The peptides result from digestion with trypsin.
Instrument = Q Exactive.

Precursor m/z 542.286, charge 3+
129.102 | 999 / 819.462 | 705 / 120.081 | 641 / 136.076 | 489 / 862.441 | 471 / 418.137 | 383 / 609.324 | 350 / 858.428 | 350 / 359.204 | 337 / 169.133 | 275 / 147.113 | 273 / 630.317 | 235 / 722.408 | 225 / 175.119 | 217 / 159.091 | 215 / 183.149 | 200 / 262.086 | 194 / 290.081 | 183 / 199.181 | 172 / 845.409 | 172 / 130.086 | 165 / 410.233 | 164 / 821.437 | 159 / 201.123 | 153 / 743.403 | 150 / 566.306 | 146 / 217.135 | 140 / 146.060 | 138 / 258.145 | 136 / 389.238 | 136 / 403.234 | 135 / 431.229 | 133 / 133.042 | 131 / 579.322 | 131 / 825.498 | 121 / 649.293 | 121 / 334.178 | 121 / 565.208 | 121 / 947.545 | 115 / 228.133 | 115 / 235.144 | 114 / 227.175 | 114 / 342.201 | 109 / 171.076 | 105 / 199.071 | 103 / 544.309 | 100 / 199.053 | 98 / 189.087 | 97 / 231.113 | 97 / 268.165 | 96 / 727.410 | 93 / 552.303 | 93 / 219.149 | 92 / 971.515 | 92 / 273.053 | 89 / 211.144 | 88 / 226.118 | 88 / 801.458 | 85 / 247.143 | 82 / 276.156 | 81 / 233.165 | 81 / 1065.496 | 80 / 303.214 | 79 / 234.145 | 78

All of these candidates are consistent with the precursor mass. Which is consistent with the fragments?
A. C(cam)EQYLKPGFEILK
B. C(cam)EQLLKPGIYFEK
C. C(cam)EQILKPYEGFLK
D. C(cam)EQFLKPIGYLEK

D: C(cam)EQFLKPIGYLEK.

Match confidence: very high, 99%
Ions assigned: 120.08: F immonium; 129.10: y(1)-H2O; 130.09: y(1)-NH3; 133.04: a(1); 136.08: Y immonium; 147.11: y(1); 258.15: y(2)-H2O; 262.09: a(2); 268.17: int PIG; 276.16: y(2); 290.08: b(2); 334.18: int IGY; 389.24: y(3); 410.23: y(7)²⁺; 418.14: b(3); 431.23: int PIGY; 544.31: int PIGYL; 552.30: y(4); 565.21: b(4); 609.32: y(5); 722.41: y(6); 801.46: y(7)-H2O; 819.46: y(7); 947.55: y(8)